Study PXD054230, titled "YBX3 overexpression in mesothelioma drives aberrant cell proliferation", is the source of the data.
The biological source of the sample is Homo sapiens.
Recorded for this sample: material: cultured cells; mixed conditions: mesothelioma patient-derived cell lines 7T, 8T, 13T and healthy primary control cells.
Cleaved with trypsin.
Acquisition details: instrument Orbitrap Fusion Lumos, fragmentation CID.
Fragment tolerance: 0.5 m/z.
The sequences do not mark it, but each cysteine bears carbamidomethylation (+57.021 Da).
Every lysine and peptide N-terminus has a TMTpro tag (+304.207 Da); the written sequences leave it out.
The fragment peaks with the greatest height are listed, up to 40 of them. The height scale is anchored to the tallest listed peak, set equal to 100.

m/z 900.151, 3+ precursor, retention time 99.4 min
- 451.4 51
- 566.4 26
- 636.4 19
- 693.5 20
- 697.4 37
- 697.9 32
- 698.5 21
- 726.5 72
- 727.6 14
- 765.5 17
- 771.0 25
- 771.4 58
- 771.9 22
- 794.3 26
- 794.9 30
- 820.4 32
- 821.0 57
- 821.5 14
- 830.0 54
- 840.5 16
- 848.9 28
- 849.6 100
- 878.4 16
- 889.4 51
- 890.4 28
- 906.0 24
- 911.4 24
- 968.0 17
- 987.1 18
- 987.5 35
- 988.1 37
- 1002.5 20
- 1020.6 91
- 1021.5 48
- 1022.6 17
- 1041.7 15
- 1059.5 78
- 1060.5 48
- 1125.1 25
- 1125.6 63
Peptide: QSGGTTALPLYFVGLYCDK
P(correct): 90%
Formula: C111[13C]14H194N24[15N]4O35S
Backbone bonds with an ion: 9 of 18
Organism: Homo sapiens
Precursor neutral mass: 2697.431 Da
Ion assignments: 451.4 is y1, 566.4 is y2, 697.4 is b11 2+, 726.5 is y3, 727.6 is y3 13C, 771.0 is b12 2+, 820.4 is b13 2+, 848.9 is b14 2+, 889.4 is y4, 906.0 is b15 2+, 987.5 is b16 2+, 1002.5 is y5, 1020.6 is b8, 1021.5 is b8 13C, 1059.5 is y6, 1060.5 is y6 13C